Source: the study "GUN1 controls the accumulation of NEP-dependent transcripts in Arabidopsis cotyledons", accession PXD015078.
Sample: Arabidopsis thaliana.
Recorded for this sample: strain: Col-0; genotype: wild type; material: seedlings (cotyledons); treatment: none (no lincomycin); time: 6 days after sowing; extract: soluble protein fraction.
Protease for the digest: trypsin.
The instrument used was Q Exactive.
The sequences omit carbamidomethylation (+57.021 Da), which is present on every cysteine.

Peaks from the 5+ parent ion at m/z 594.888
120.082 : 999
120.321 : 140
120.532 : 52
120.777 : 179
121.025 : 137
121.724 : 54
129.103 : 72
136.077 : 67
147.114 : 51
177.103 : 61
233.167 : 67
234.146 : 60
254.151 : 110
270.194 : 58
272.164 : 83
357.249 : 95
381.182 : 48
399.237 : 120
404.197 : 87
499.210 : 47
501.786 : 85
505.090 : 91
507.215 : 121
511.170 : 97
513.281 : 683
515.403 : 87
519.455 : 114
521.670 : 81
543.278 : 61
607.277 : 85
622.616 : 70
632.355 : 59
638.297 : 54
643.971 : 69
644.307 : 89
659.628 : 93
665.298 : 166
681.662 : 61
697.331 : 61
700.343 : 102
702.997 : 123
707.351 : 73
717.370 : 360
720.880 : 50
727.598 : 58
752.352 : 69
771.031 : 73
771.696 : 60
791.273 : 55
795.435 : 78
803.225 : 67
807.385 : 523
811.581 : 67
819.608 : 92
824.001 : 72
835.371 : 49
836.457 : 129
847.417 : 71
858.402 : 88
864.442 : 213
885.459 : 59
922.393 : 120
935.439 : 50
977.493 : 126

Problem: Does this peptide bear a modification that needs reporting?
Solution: Yes, as follows: oxidation on M23.

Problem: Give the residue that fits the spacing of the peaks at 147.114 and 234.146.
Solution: Measured gap 87.032 versus residue mass 87.032: a match to serine (S).

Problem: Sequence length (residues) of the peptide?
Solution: 25 residues in total.

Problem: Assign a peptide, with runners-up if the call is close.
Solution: RLENFGFIQFRPGGEYHSNNPEM[Oxidation]SK
Assignment confidence: 99%
Runners-up: n/a

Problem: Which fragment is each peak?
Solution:
120.082: immonium F
513.281: b4
717.370: b6
864.442: b7
665.298: y17+++
702.997: y18+++
922.393: y8
399.237: b3
700.343: b6-NH3
858.402: y8-CH4SO
607.277: y5
771.031: y20+++
129.103: y1-H2O
847.417: b7-NH3
622.616: y16+++
136.077: immonium Y
543.278: y5-CH4SO
234.146: y2
270.194: b2
147.114: y1
835.371: y7
381.182: y3

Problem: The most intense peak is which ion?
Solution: The ion observed at m/z 120.082 is immonium F. It represents the immonium ion of phenylalanine.

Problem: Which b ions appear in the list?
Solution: b2, b3, b4, b6 and b7.